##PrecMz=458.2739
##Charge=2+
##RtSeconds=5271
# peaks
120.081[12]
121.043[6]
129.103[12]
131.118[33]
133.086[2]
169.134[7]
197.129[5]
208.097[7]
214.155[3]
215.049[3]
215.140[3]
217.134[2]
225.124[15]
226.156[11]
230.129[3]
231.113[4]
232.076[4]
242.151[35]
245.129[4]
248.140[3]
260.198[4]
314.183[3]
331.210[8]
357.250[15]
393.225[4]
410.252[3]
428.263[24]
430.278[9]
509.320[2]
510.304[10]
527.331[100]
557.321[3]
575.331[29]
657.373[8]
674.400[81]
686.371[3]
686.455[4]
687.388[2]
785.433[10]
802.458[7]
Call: LQFPVGRV (prob. 0.99)
Modifications: none
Calculated monoisotopic mass: 914.5338 Da
Mass error: -0.6 ppm
Intensity explained: 64%
Residues whose order the peaks leave open: G6-V8
Ion assignments: 527.331 [y5]; 674.400 [y6]; 242.151 [b2]; 225.124 [b2-17]; 120.081 [immonium F]; 785.433 [y7-17]; 510.304 [y5-17]; 430.278 [y4]; 657.373 [y6-17]; 331.210 [y3]; 169.134 [internal PV-28]; 802.458 [y7]; 197.129 [internal PV]; 245.129 [internal FP]; 410.252 [internal PVGR]; 214.155 [a2]; 314.183 [y3-17]; 217.134 [internal FP-28]

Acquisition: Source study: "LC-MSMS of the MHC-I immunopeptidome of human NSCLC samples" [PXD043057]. Species sampled: Homo sapiens. Experimental condition: material: lung tumor tissue; clinical group: non-small cell lung carcinoma; extract: MHC class I immunoprecipitation (W6/32), eluted peptides. Digestion enzyme: none used. Acquired on orbitrap.